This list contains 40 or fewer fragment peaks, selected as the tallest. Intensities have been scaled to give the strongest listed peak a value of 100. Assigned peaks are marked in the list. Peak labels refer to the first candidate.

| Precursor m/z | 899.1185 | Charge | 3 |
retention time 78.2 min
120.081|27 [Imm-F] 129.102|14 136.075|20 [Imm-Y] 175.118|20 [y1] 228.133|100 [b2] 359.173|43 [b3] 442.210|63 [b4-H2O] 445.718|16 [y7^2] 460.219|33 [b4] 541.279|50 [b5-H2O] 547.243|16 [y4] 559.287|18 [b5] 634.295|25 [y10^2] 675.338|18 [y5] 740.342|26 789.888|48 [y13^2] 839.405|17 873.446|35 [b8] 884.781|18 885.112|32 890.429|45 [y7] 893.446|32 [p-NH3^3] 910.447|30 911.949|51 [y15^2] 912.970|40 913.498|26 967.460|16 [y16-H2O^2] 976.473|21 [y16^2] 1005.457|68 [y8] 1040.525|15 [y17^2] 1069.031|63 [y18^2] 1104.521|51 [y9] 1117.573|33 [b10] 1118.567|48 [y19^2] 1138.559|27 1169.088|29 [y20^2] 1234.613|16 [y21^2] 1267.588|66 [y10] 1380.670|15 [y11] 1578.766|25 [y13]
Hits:
  (+43.01)-ALMTVGKEPFPTIYVDSQKENER (99%)
Modified residues: carbamylation on the N-terminus
Chemical formula: C118H187N31O39S
Precursor mass error: +0.5 ppm
Intensity explained: 83%
Cleavages seen: 16 of 22
Protein's organism: Homo sapiens
Residues whose order the peaks leave open: A1-L2, P9-F10, P11-T12, S17-Q18, E20-E22

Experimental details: Sample: Homo sapiens. Experimental condition: extract: whole proteome; method: triplex SILAC (light/medium/heavy), basic reversed-phase fractionation, Q Exactive; silac mix: light lenalidomide 1 uM, medium lenalidomide 10 uM, heavy DMSO; fraction: 14. Digestion of the proteins employed trypsin. Precursor fragmentation: HCD.